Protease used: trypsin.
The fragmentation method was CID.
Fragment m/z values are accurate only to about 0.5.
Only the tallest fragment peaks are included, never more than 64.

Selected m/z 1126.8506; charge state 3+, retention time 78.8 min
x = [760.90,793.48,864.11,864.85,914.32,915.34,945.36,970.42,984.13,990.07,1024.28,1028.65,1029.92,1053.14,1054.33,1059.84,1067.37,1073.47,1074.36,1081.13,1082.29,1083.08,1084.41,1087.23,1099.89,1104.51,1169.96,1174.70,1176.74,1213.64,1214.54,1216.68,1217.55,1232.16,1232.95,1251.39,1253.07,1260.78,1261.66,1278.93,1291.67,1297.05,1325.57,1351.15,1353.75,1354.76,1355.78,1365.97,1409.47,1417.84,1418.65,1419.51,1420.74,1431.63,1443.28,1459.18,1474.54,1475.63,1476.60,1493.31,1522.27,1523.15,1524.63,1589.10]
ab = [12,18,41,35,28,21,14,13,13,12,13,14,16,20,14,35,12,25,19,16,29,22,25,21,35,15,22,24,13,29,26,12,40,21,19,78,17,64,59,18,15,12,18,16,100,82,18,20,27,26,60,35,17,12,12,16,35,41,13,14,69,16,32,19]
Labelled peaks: 914.32 y9; 1213.64 y12 +PSD; 1475.63 y28²⁺; 915.34 y9 M+1; 1214.54 y12 M+1
Putative peptide: TVEVLEGESCSFECVLSHESPSDPAVWTVGGK
Match probability: 0.70
Other possibilities: another sequence or form (0.30)